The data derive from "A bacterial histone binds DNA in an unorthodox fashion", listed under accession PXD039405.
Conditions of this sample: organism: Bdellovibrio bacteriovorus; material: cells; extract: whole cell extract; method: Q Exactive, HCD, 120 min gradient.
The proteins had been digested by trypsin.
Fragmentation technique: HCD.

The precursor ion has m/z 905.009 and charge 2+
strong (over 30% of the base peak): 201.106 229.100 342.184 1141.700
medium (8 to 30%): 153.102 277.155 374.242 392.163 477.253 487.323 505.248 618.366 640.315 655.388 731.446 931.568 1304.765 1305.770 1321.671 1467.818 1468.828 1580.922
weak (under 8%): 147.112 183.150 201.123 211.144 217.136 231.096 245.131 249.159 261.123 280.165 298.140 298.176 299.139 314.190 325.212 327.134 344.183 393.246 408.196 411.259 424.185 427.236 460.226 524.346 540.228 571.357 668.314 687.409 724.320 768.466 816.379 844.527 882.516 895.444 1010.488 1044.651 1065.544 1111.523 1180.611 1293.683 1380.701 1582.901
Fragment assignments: [(147.11, "y1"), (374.24, "y4"), (487.32, "y5"), (618.37, "y6"), (731.45, "y7"), (844.53, "y8"), (931.57, "y9"), (1044.65, "y10"), (1141.70, "y11"), (571.36, "y11^2"), (1304.77, "y12"), (1467.82, "y13"), (1580.92, "y14"), (229.10, "b2"), (342.18, "b3"), (505.25, "b4"), (668.31, "b5"), (201.11, "a2"), (314.19, "a3"), (477.25, "a4"), (640.32, "a5"), (183.15, "int(PL-28)"), (201.12, "int(LS)"), (211.14, "int(PL)"), (217.14, "int(MI-28)"), (245.13, "int(MI)"), (249.16, "int(IY-28)"), (261.12, "int(YP)"), (277.16, "int(IY)"), (280.17, "int(PLS-18)"), (298.18, "int(PLS)"), (299.14, "int(YY-28)"), (327.13, "int(YY)"), (408.20, "int(MIY)"), (411.26, "int(PLSI)"), (424.19, "int(YYP)"), (524.35, "int(PLSIL)"), (655.39, "int(PLSILM)"), (1305.77, "y12 M+1"), (1468.83, "y13 M+1")]
Interpretation: PMIYYPLSILMLGGIK
Probability: 0.99
Alternatives: none in contention
Chemical formula: C87H141N17O20S2; Theoretical neutral mass: 1807.9980 Da; Bonds covered: 12 of 15; Observed mass: 1808.003 Da; Residues the ladder does not order: P1-M2, G13-I15